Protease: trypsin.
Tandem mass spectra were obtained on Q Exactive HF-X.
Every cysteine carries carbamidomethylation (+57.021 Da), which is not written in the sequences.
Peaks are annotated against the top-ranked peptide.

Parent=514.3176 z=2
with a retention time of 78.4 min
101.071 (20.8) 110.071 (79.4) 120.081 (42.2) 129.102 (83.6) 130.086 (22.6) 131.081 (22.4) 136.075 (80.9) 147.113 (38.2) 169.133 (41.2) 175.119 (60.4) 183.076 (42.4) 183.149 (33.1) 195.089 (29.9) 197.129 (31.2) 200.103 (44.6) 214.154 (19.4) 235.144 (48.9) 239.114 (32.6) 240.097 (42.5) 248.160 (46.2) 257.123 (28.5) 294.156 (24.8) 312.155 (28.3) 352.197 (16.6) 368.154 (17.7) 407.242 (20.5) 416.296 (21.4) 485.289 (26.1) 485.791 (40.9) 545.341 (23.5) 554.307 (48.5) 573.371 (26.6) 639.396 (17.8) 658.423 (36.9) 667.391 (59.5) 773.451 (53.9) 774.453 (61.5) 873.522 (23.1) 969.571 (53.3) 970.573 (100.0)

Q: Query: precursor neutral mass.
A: In daltons, 1026.621, from (m/z − 1.00728) × 2.

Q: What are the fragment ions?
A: 147.113 (y1 +K), 248.160 (y2 +T), 195.089 (b2 +HG), 294.156 (b3 +V), 407.242 (b4 +I), 554.307 (b5 +F), 667.391 (b6 +L), 129.102 (y1-H2O), 130.086 (y1-NH3), 639.396 (a6), 110.071 (Imm-H), 120.081 (Imm-F)

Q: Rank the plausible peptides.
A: HGVIFLITK (prob. 0.99)

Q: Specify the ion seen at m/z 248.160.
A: You are looking at y2 at m/z 248.160, which corresponds to the last 2 residues (TK), charge 1+.